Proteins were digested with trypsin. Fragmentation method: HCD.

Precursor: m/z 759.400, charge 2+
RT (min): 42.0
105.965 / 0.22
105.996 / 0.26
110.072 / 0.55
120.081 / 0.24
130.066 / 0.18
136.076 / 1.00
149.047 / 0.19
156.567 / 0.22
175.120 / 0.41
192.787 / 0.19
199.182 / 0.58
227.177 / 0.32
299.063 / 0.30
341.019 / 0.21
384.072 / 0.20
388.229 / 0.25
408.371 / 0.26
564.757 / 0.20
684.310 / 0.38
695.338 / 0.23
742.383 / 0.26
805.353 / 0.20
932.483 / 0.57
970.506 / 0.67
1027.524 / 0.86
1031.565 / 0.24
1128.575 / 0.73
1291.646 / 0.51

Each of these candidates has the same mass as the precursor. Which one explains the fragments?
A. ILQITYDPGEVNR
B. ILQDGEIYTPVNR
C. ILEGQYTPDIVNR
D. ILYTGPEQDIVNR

The peptide is ILYTGPEQDIVNR (D). Series b and y, matched ions: 4 for A, 5 for B, 4 for C and 7 for D.

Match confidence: 90%
Fragment assignments: 175.12 is y1, 388.23 is y3, 970.51 is y8, 1027.52 is y9, 1128.58 is y10, 1291.65 is y11, 227.18 is b2, 199.18 is a2, 136.08 is imm(Y)